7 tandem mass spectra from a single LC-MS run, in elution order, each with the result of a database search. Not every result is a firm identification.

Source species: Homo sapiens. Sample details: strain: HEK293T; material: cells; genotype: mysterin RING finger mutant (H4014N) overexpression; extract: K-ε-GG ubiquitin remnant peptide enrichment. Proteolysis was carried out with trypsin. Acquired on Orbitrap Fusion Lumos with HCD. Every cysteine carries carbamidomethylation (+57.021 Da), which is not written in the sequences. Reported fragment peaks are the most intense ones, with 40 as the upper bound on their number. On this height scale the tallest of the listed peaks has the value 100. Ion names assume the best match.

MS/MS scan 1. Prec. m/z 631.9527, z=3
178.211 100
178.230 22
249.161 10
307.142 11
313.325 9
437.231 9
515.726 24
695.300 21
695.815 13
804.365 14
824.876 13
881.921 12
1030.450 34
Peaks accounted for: y2 +CK = 307.142; y6 = 804.365; y8 +PE = 1030.450; y8++ = 515.726; y12++ = 824.876; y13++ +N = 881.921; y11-NH3++ = 695.300
Proposed sequence: MNK[GG]QTFPEHCSLCK
Confidence in the match: high, 90%
Other contenders: none in contention
Modified residues: a diglycine remnant of ubiquitin on K3
Chemical formula: C78H124N24O25S3
Share of listed intensity explained: 44%
Taxon: Homo sapiens
Observed mass: 1892.836 Da

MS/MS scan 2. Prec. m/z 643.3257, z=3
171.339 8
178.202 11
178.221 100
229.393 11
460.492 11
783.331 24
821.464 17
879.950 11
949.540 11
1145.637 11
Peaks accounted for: y6 = 821.464; y7 +Q = 949.540; y9 +PV = 1145.637; b7 = 783.331
Proposed sequence: HSAQTEEPVQAK[GG]VFSR
Confidence in the match: low, 60%
Other contenders: another sequence or form - low, 40%
Observed mass: 1926.955 Da

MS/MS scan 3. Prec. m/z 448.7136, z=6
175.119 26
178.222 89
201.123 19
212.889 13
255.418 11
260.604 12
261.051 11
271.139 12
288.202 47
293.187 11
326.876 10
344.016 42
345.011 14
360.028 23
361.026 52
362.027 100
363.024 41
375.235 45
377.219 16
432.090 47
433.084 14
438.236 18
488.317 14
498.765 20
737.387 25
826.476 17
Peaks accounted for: y1 +R = 175.119; y2 +L = 288.202; y3 +S = 375.235; y4 +L = 488.317; y6++ +HQ = 377.219; y8++ +NE = 498.765
Proposed sequence: ADK[GG]DYHFKVDNDENEHQLSLR
Confidence in the match: low, 55%
Other contenders: ADKDYHFK[GG]VDNDENEHQLSLR - very low, 35%
Same sequence; the site is what is uncertain.
Taxon: Homo sapiens
Observed mass: 2686.238 Da

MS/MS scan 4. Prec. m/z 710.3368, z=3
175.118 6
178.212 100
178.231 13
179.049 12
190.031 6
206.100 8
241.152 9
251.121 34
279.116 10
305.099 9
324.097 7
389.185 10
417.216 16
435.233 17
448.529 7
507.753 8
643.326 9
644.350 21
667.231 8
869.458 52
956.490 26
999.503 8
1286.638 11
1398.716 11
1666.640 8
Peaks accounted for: y1 +R = 175.118; y3 +NQ = 417.216; y5 +NL = 644.350; y7 +PQ = 869.458; y7++ = 435.233; y8 +S = 956.490; y10++ +SK[GG] = 643.326; b2 +MF = 279.116; a2 = 251.121
Proposed sequence: MFECYLSK[GG]SPQNLNQR
Confidence in the match: high, 90%
Other contenders: none in contention
Modified residues: a diglycine remnant of ubiquitin on K8
Chemical formula: C90H141N27O29S2
Share of listed intensity explained: 45%
Taxon: Homo sapiens
Observed mass: 2127.989 Da

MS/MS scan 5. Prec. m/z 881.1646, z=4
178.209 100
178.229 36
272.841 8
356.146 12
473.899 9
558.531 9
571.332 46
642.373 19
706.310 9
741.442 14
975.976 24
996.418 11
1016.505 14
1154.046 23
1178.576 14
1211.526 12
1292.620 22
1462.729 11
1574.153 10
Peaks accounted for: y4 = 571.332; y5 +A = 642.373; y6 +V = 741.442; y9 +YNC = 1178.576; y10 +N = 1292.620; y12 +GI = 1462.729; y16++ = 975.976; b7 = 706.310; PEE internal = 356.146
Proposed sequence: NSSAQAFLGPENPEEPYLDGINYNCVAPGK[GG]R
Confidence in the match: high, 90%
Other contenders: none in contention
Modified residues: a diglycine remnant of ubiquitin on K30
Chemical formula: C152H229N43O52S
Share of listed intensity explained: 42%
Taxon: Homo sapiens
Observed mass: 3520.629 Da

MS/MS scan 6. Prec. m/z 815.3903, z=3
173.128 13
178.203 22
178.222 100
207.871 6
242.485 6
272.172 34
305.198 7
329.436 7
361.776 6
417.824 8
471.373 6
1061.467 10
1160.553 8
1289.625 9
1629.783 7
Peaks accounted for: y2 +PR = 272.172; y8 = 1061.467; y9 +V = 1160.553; b15 = 1629.783; a2 = 173.128
Proposed sequence: SLGADFTFGFIQVMDGEK[GG]DPR
Confidence in the match: low, 60%
Other contenders: another sequence or form - low, 40%
Observed mass: 2443.149 Da

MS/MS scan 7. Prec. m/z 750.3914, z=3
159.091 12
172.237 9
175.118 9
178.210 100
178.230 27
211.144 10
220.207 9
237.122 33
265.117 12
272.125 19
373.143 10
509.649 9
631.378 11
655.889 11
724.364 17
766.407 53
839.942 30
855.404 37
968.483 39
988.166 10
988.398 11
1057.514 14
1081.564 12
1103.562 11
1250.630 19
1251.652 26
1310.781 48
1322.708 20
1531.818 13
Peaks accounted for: y1 +R = 175.118; y8 = 1103.562; y9 +F = 1250.630; y12 +PLA = 1531.818; y12++ = 766.407; y13++ +F = 839.942; b3 +AAE = 272.125; imm W = 159.091
Proposed sequence: AAEWLFPLAFSK[GG]EDELLR
Confidence in the match: high, 90%
Other contenders: none in contention
Modified residues: a diglycine remnant of ubiquitin on K12
Chemical formula: C105H157N25O30
Share of listed intensity explained: 26%
Taxon: Homo sapiens
Observed mass: 2248.152 Da